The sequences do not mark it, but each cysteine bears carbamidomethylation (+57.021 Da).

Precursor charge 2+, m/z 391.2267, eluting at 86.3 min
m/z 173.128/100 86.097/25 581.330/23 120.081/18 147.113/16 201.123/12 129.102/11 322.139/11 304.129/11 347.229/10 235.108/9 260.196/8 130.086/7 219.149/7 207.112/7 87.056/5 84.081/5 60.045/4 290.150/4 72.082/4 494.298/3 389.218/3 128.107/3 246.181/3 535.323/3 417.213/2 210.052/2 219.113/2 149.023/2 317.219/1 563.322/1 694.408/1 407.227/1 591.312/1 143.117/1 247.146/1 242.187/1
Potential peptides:
- SLSFSLK (99%)
Modified residues: none
Formula: C36H60N8O11
Calculated mass: 780.4382 Da
Share of listed intensity explained: 87%
Backbone bonds with an ion: 6 of 6
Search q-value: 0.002
Species: Caenorhabditis elegans
Precursor neutral mass: 780.439 Da
Annotation:
m/z 173.128/100 [a2] 86.097/25 [imm L/I] 581.330/23 [y5] 120.081/18 [imm F] 147.113/16 [y1] 201.123/12 [b2] 129.102/11 [y1-18] 322.139/11 [SFS internal] 304.129/11 [SFS-18 internal] 347.229/10 [y3] 235.108/9 [SF internal] 260.196/8 [y2] 130.086/7 [y1-17] 219.149/7 [n/a] 207.112/7 [SF-28 internal] 87.056/5 [n/a] 84.081/5 [imm K-17] 60.045/4 [a1] 290.150/4 [n/a] 72.082/4 [n/a] 494.298/3 [y4] 389.218/3 [n/a] 128.107/3 [n/a] 246.181/3 [n/a] 535.323/3 [n/a] 417.213/2 [b4-18] 210.052/2 [n/a] 219.113/2 [n/a] 149.023/2 [n/a] 317.219/1 [n/a] 563.322/1 [y5-18] 694.408/1 [y6] 407.227/1 [n/a] 591.312/1 [n/a] 143.117/1 [n/a] 247.146/1 [n/a] 242.187/1 [y2-18]

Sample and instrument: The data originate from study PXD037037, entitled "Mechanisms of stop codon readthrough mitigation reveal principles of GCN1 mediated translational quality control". Species listed for the study: Caenorhabditis elegans and Homo sapiens. Protein digestion was performed with trypsin. Fragment spectra were generated by HCD and measured on Q Exactive HF.